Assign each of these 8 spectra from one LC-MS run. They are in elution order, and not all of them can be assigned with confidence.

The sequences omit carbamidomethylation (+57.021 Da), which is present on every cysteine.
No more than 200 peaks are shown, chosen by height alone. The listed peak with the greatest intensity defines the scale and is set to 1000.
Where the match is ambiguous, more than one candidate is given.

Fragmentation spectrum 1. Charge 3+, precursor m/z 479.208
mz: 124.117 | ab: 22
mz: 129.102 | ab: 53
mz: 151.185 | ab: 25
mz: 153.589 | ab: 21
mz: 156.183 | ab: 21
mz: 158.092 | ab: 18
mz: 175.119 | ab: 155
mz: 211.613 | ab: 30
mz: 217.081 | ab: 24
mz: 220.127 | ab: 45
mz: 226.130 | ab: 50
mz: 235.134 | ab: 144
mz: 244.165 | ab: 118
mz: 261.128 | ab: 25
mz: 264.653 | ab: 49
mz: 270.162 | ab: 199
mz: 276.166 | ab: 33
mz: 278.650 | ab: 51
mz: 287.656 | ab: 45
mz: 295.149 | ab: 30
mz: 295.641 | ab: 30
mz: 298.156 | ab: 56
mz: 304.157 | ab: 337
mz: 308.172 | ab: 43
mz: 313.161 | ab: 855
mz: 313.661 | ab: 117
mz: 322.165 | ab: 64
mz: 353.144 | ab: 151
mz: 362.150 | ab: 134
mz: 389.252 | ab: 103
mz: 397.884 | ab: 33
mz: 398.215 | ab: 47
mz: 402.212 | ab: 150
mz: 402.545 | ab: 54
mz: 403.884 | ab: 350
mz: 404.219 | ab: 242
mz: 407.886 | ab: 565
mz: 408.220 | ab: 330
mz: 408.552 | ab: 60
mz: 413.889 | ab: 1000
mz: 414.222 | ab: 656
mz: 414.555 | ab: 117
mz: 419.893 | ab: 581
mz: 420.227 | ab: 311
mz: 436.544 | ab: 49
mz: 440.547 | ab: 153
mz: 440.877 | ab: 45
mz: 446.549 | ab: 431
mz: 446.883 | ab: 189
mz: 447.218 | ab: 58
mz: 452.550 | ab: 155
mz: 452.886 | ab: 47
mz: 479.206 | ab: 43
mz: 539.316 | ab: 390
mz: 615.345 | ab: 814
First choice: RS[Phospho]SRSS[Phospho]PELTR
Assignment confidence: 45%
Close rivals: RSS[Phospho]RSS[Phospho]PELTR [30%]; RSSRS[Phospho]S[Phospho]PELTR [10%]
Too few site-determining ions to place the modification firmly.
From protein: Serine/arginine repetitive matrix protein 2 (SRRM2, Q9UQ35)
Explained peaks (best match): 175.12 (y(1)); 276.17 (y(2)); 389.25 (y(3)); 615.35 (y(5)); 158.09 (y(1)-NH3); 226.13 (b(2)-H3PO4); 313.16 (b(3)-H3PO4); 235.13 (b(4)-H3PO4^2); 278.65 (b(5)-H3PO4^2); 362.15 (b(6)-H3PO4^2); 446.55 (prec-H3PO4^3); 479.21 (prec^3); 446.88 (prec-H3PO4^3 13C); 447.22 (prec-H3PO4^3 13C2)

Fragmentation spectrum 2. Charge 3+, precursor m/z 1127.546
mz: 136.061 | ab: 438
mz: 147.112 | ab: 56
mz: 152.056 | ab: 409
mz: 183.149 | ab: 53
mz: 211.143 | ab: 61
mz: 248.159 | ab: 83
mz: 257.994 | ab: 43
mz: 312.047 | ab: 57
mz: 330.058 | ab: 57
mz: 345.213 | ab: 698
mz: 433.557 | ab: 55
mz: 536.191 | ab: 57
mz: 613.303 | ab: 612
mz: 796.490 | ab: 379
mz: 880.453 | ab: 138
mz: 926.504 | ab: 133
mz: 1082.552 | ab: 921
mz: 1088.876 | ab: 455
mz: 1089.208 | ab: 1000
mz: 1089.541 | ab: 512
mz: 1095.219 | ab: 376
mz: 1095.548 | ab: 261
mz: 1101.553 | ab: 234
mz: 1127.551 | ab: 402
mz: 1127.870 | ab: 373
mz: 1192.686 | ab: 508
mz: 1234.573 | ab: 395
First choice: RGAAAADLLSSS[Phospho]PESQHGGTQSPGGGQPLLQPTK
Assignment confidence: 65%
Close rivals: RGAAAADLLSS[Phospho]SPESQHGGTQSPGGGQPLLQPTK [15%]
Too few site-determining ions to place the modification firmly.
From protein: Tyrosine-protein phosphatase non-receptor type 23 (PTPN23, Q9H3S7)
Explained peaks (best match): 147.11 (y(1)); 248.16 (y(2)); 345.21 (y(3)); 796.49 (y(7)); 880.45 (y(18)^2); 613.30 (b(7)); 926.50 (b(10)); 1082.55 (b(12)-H3PO4); 183.15 (internal-PL-CO); 211.14 (internal-PL)

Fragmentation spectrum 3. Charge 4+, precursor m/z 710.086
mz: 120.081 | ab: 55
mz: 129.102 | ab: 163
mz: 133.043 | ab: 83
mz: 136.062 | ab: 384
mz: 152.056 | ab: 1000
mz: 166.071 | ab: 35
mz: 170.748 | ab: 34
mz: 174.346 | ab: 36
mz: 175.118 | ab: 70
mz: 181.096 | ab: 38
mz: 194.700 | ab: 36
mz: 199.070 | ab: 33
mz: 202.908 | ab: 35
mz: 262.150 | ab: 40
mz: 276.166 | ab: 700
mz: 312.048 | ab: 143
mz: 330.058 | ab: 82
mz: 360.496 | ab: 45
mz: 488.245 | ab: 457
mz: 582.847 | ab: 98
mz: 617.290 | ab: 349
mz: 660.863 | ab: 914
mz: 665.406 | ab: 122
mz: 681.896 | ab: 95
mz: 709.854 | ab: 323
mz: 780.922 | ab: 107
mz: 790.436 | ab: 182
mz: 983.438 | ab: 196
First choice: KLGPGRPLPTFPTS[Phospho]ECTSDVEPDTR
Assignment confidence: 40%
Close rivals: KLGPGRPLPTFPTSECTS[Phospho]DVEPDTR [30%]; KLGPGRPLPTFPTSECT[Phospho]SDVEPDTR [15%]; KLGPGRPLPTFPT[Phospho]SECTSDVEPDTR [5%]
Too few site-determining ions to place the modification firmly.
From protein: ATP-dependent RNA helicase DDX54 (DDX54, Q8TDD1)
Explained peaks (best match): 175.12 (y(1)); 276.17 (y(2)); 488.25 (y(4)); 617.29 (y(5)); 582.85 (b(11)^2); 681.90 (b(13)^2); 780.92 (b(15)-H3PO4^2); 120.08 (immonium F); 133.04 (immonium C(cam))

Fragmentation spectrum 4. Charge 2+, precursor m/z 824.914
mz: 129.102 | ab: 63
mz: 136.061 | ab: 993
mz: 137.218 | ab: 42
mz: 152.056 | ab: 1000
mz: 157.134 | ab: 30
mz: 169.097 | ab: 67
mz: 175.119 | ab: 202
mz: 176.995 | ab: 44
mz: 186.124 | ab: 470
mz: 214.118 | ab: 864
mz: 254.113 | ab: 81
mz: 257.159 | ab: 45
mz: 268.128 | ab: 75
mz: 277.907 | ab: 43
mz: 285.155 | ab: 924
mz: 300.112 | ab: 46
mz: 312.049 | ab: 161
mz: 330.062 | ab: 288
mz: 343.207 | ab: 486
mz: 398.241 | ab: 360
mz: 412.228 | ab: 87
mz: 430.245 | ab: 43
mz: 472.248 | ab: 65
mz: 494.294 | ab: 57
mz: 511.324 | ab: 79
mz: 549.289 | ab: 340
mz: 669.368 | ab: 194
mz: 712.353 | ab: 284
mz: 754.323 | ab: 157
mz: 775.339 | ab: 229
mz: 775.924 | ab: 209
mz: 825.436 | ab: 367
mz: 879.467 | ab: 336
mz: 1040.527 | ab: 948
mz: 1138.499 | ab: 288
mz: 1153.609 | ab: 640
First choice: NVALLSQLYHS[Phospho]PAR
Assignment confidence: 99%
Formula: C70H114N21O23P
Cleavages seen: 6 of 13
From protein: ELAV-like protein 1 (ELAVL1, Q15717)
Explained peaks: 175.12 (y(1)); 343.21 (y(3)); 1138.50 (y(9)); 214.12 (b(2)); 285.16 (b(3)); 398.24 (b(4)); 511.32 (b(5)); 412.23 (y(4)-H3PO4); 549.29 (y(5)-H3PO4); 712.35 (y(6)-H3PO4); 1040.53 (y(9)-H3PO4); 1153.61 (y(10)-H3PO4); 669.37 (y(12)-H3PO4^2); 268.13 (b(3)-NH3); 494.29 (b(5)-NH3); 186.12 (a(2)); 257.16 (a(3)); 775.92 (prec-H3PO4^2); 169.10 (internal-PA)

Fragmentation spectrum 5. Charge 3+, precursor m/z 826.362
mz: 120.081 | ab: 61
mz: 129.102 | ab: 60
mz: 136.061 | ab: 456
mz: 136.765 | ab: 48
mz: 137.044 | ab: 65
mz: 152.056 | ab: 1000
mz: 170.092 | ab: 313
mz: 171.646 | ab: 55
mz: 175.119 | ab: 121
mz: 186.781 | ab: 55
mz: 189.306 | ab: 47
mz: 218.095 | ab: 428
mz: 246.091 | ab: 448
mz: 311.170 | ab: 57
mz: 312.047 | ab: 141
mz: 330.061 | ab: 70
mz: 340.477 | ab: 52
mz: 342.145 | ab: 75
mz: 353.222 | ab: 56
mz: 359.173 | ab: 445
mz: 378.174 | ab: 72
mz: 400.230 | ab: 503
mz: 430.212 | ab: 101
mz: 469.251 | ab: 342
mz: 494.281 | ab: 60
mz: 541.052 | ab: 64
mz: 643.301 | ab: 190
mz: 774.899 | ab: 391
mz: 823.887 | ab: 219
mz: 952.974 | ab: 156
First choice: NMLAFSS[Phospho]PAAGGVCEPLKS[Phospho]PQR
Assignment confidence: 70%
Close rivals: NMLAFS[Phospho]SPAAGGVCEPLKS[Phospho]PQR [15%]
Too few site-determining ions to place the modification firmly.
From protein: Zinc finger transcription factor Trps1 (TRPS1, Q9UHF7)
Explained peaks (best match): 175.12 (y(1)); 400.23 (y(3)); 823.89 (y(15)^2); 246.09 (b(2)); 359.17 (b(3)); 430.21 (b(4)); 469.25 (y(4)-H3PO4); 774.90 (y(15)-H3PO4^2); 342.15 (b(3)-NH3); 218.10 (a(2)); 120.08 (immonium F)

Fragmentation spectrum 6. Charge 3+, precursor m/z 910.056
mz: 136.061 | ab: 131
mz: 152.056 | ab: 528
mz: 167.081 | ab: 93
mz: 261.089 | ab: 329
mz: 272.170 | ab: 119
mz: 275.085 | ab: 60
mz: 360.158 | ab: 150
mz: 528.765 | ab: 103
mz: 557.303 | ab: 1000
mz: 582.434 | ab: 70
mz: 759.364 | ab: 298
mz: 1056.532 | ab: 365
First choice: MEVLS[Phospho]PAS[Phospho]PGGLSDGNPSLSDPSTPR
Assignment confidence: 40%
Close rivals: MEVLSPAS[Phospho]PGGLS[Phospho]DGNPSLSDPSTPR [10%]; MEVLS[Phospho]PASPGGLS[Phospho]DGNPSLSDPSTPR [10%]
Too few site-determining ions to place the modification firmly.
Explained peaks (best match): 272.17 (y(2)); 557.30 (y(5)); 759.36 (y(7)); 1056.53 (y(10)); 528.77 (y(10)^2); 261.09 (b(2)); 360.16 (b(3))

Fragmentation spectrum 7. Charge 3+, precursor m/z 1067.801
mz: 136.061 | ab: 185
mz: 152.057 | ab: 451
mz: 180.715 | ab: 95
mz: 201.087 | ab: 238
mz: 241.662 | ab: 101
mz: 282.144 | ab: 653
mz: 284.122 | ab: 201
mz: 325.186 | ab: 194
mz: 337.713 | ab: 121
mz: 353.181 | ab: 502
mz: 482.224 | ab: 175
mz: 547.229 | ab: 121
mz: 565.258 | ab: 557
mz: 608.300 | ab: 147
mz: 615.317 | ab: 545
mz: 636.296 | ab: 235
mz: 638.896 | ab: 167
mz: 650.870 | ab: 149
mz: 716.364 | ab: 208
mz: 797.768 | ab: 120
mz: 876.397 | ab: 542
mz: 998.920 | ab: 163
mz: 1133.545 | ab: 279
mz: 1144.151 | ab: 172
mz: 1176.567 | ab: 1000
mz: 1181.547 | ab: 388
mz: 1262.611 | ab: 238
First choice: [Gln->pyro-Glu]-QGLAETASPVAVS[Phospho]LRS[Phospho]DGSENLCTPQQSR
Assignment confidence: 20%
Close rivals: [Gln->pyro-Glu]-QGLAETASPVAVSLRS[Phospho]DGS[Phospho]ENLCTPQQSR [20%]; [Gln->pyro-Glu]-QGLAETASPVAVS[Phospho]LRSDGS[Phospho]ENLCTPQQSR [20%]; [Gln->pyro-Glu]-QGLAETAS[Phospho]PVAVS[Phospho]LRSDGSENLCTPQQSR [10%]
Too few site-determining ions to place the modification firmly.
Explained peaks (best match): 615.32 (y(5)); 716.36 (y(6)); 876.40 (y(7)); 282.14 (b(3)); 353.18 (b(4)); 482.22 (b(5)); 998.92 (y(17)-H3PO4^2); 565.26 (b(6)-H2O); 636.30 (b(7)-H2O); 325.19 (a(4)); 201.09 (internal-AE)

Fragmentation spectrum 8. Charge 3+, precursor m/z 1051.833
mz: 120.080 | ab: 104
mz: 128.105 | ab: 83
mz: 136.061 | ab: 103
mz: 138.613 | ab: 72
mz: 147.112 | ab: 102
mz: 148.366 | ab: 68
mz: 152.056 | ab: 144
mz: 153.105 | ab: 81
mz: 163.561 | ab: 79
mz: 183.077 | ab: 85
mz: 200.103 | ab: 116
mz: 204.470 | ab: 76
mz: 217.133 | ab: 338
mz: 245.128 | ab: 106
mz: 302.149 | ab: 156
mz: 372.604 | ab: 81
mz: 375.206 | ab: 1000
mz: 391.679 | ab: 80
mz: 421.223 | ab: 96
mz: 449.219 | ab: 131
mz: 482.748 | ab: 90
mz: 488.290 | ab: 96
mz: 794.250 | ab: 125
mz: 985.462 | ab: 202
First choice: AQPFGFIDSDTDAEEERIPAT[Phospho]PVVIPMK
Assignment confidence: 50%
Close rivals: AQPFGFIDS[Phospho]DTDAEEERIPATPVVIPMK [5%]
Too few site-determining ions to place the modification firmly.
Explained peaks (best match): 147.11 (y(1)); 375.21 (y(3)); 488.29 (y(4)); 482.75 (y(8)^2); 985.46 (y(26)^3); 200.10 (b(2)); 183.08 (b(2)-NH3); 217.13 (internal-PF-CO); 245.13 (internal-PF); 302.15 (internal-PFG); 449.22 (internal-PFGF); 120.08 (immonium F)

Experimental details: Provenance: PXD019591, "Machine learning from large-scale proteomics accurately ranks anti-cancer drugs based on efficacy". The sample was taken from Homo sapiens. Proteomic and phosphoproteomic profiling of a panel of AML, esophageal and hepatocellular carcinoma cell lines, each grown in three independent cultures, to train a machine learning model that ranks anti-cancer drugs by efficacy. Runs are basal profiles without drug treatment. The sample: material: cancer cell line. Enzyme used for proteolysis: trypsin. Data were collected on Q Exactive Plus.